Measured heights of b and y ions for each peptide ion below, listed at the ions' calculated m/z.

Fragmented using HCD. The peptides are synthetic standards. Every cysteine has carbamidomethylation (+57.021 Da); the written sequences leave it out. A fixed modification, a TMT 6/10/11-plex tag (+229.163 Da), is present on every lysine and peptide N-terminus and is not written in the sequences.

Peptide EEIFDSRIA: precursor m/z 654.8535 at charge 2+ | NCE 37
pk 203.139 50 y2
pk 359.213 90 b1
pk 446.272 999 y4
pk 488.255 190 b2
pk 553.788 180 b7++
pk 561.299 20 y5
pk 601.339 140 b3
pk 610.330 20 b8++
pk 708.367 20 y6
pk 748.408 60 b4
pk 821.452 30 y7
pk 863.435 330 b5
pk 950.467 50 b6

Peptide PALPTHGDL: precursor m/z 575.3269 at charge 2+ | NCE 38
pk 132.102 30 y1
pk 221.108 20 y4++
pk 398.260 430 b2
pk 423.755 150 b6++
pk 441.209 250 y4
pk 452.266 170 b7++
pk 509.780 350 b8++
pk 511.344 999 b3
pk 542.257 20 y5
pk 608.397 80 b4
pk 639.310 120 y6
pk 709.445 739 b5
pk 846.503 20 b6

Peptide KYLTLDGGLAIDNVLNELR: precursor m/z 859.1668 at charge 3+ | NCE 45
pk 175.119 619 y1
pk 288.203 519 y2
pk 294.218 240 b1++
pk 375.749 579 b2++
pk 417.246 80 y3
pk 432.291 529 b3++
pk 482.815 490 b4++
pk 531.289 110 y4
pk 539.357 130 b5++
pk 587.428 300 b1
pk 596.871 879 b6++
pk 625.381 430 b7++
pk 644.373 260 y5
pk 653.892 999 b8++
pk 710.434 250 b9++
pk 743.441 100 y6
pk 745.953 200 b10++
pk 750.491 180 b2
pk 857.484 699 y7
pk 863.576 150 b3
pk 964.623 120 b4
pk 972.511 320 y8
pk 1077.707 40 b5
pk 1085.595 160 y9
pk 1156.632 240 y10
pk 1192.734 140 b6
pk 1249.756 100 b7
pk 1269.716 30 y11
pk 1306.777 140 b8
pk 1326.738 40 y12
pk 1383.759 220 y13
pk 1498.786 40 y14

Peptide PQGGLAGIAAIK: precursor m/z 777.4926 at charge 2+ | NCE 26
pk 376.276 999 y1
pk 455.282 280 b2
pk 489.360 370 y2
pk 512.303 170 b3
pk 560.397 320 y3
pk 569.324 90 b4
pk 631.434 400 y4
pk 682.409 310 b5
pk 744.518 100 y5
pk 753.446 390 b6
pk 801.540 360 y6
pk 810.467 150 b7
pk 872.577 240 y7
pk 923.551 310 b8
pk 985.661 80 y8
pk 994.588 210 b9
pk 1042.682 60 y9
pk 1065.625 180 b10
pk 1099.704 150 y10
pk 1178.709 270 b11

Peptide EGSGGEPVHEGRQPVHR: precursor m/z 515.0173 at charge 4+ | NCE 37
pk 175.119 999 y1
pk 312.178 130 y2
pk 359.213 210 b1
pk 372.532 160 y9+++
pk 411.246 40 y3
pk 416.234 330 b2
pk 425.244 260 y7++
pk 489.765 240 y8++
pk 503.266 250 b3
pk 508.299 250 y4
pk 558.294 539 y9++
pk 560.288 519 b4
pk 607.829 210 y10++
pk 617.309 989 b5
pk 636.358 70 y5
pk 656.355 290 y11++
pk 746.352 699 b6
pk 843.405 60 b7
pk 849.480 20 y7
pk 942.473 100 b8

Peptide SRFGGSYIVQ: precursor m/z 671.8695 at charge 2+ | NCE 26
pk 147.076 200 y1
pk 246.145 170 y2
pk 473.303 10 b2
pk 492.759 70 b7++
pk 549.301 450 b8++
pk 598.835 999 b9++
pk 984.510 60 b7
pk 1097.594 240 b8
pk 1196.662 210 b9

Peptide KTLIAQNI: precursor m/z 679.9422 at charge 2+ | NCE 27
pk 132.102 10 y1
pk 246.145 170 y2
pk 374.203 70 y3
pk 445.241 50 y4
pk 457.826 340 b4++
pk 493.344 230 b5++
pk 557.373 869 b6++
pk 558.325 20 y5
pk 587.428 50 b1
pk 614.395 999 b7++
pk 688.476 20 b2
pk 801.560 40 b3
pk 914.644 90 b4
pk 985.681 80 b5
pk 1113.740 50 b6

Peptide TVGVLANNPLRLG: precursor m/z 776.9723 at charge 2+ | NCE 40
pk 189.123 40 y2
pk 331.218 999 b1
pk 345.224 150 y3
pk 430.286 370 b2
pk 458.309 20 y4
pk 487.308 649 b3
pk 555.361 430 y5
pk 586.376 819 b4
pk 669.404 190 y6
pk 682.914 230 b11++
pk 699.460 619 b5
pk 739.456 20 b12++
pk 770.497 340 b6
pk 783.447 120 y7
pk 854.484 240 y8
pk 884.540 350 b7
pk 967.568 260 y9
pk 998.583 370 b8
pk 1066.637 100 y10
pk 1123.658 440 y11
pk 1208.720 40 b10
pk 1222.727 320 y12

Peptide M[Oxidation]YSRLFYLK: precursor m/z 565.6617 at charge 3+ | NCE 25
pk 376.276 999 y1
pk 377.206 210 b1
pk 392.205 569 b4++
pk 448.747 120 b5++
pk 489.360 829 y2
pk 522.281 130 b6++
pk 534.842 210 y6++
pk 578.358 160 y7++
pk 603.813 240 b7++
pk 652.423 649 y3
pk 659.890 470 y8++
pk 660.355 500 b8++
pk 799.492 290 y4
pk 912.576 320 y5

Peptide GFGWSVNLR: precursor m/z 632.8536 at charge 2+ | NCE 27
pk 175.119 999 y1
pk 287.192 300 b1
pk 288.203 150 y2
pk 402.246 80 y3
pk 434.260 260 b2
pk 491.282 120 b3
pk 588.346 190 y5
pk 677.361 310 b4
pk 764.393 370 b5
pk 774.426 90 y6
pk 831.447 280 y7
pk 863.461 310 b6
pk 977.504 340 b7
pk 978.516 300 y8
pk 1090.588 210 b8

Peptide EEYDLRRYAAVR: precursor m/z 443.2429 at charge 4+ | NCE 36
pk 175.119 60 y1
pk 274.187 30 y2
pk 335.542 999 y8+++
pk 345.224 70 y3
pk 359.213 70 b1
pk 368.217 30 y6++
pk 416.262 50 y4
pk 428.239 50 y10+++
pk 471.253 20 y11+++
pk 488.255 140 b2
pk 532.617 10 b11+++
pk 579.325 40 y5
pk 651.319 20 b3
pk 766.346 210 b4

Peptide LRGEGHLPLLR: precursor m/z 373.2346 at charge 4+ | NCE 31
pk 175.119 170 y1
pk 249.674 300 y4++
pk 288.203 170 y2
pk 293.838 60 b6+++
pk 343.213 70 b4++
pk 371.724 240 b5++
pk 401.287 280 y3
pk 440.254 999 b6++
pk 496.796 70 b7++
pk 498.340 769 y4
pk 611.424 20 y5
pk 742.441 110 b5
pk 879.500 50 b6